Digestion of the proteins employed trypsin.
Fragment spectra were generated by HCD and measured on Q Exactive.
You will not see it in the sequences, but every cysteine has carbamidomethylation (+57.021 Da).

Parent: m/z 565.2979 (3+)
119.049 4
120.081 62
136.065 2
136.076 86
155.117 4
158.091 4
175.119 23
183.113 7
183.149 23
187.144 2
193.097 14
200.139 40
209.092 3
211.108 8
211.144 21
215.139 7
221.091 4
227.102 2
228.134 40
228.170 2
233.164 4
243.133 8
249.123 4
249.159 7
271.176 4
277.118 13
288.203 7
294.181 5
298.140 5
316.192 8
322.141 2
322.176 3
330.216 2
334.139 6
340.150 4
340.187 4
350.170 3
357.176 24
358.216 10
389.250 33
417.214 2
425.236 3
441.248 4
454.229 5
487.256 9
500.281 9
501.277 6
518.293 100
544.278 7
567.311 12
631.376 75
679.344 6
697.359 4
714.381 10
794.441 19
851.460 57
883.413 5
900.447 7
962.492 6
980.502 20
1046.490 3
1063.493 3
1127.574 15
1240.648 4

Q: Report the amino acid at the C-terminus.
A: Arginine, i.e. R.

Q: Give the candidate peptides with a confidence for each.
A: NLEPLFEGYIETLR
Reliability: almost certain
Not ruled out: none

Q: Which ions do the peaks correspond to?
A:
- 175.12: y1
- 288.20: y2
- 389.25: y3
- 518.29: y4
- 631.38: y5
- 316.19: y5++
- 794.44: y6
- 851.46: y7
- 980.50: y8
- 1127.57: y9
- 1240.65: y10
- 228.13: b2
- 357.18: b3
- 454.23: b4
- 567.31: b5
- 714.38: b6
- 900.45: b8
- 158.09: y1-NH3
- 271.18: y2-NH3
- 500.28: y4-H2O
- 962.49: y8-H2O
- 211.11: b2-NH3
- 340.15: b3-NH3
- 697.36: b6-NH3
- 883.41: b8-NH3
- 1046.49: b9-NH3
- 200.14: a2
- 183.15: internal PL-CO
- 187.14: internal TL-CO
- 193.10: internal GY-CO
- 209.09: internal EP-H2O
- 211.14: internal PL
- 215.14: internal TL
- 221.09: internal GY
- 227.10: internal EP
- 243.13: internal LE
- 249.12: internal FE-CO
- 277.12: internal FE
- 322.18: internal LEP-H2O
- 334.14: internal FEG
- 340.19: internal LEP
- 487.26: internal EPLF
- 544.28: internal PLFEG
- 120.08: imm. F
- 136.08: imm. Y

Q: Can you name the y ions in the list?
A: y1, y2, y3, y4, y5, y6, y7, y8, y9 and y10.

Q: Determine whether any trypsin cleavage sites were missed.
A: It has none.

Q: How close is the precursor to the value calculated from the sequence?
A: The theoretical m/z is 565.2980, which gives an error of -0.2 ppm.

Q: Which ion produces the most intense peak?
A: m/z 518.293, ion y4, the last 4 residues (ETLR), charge 1+.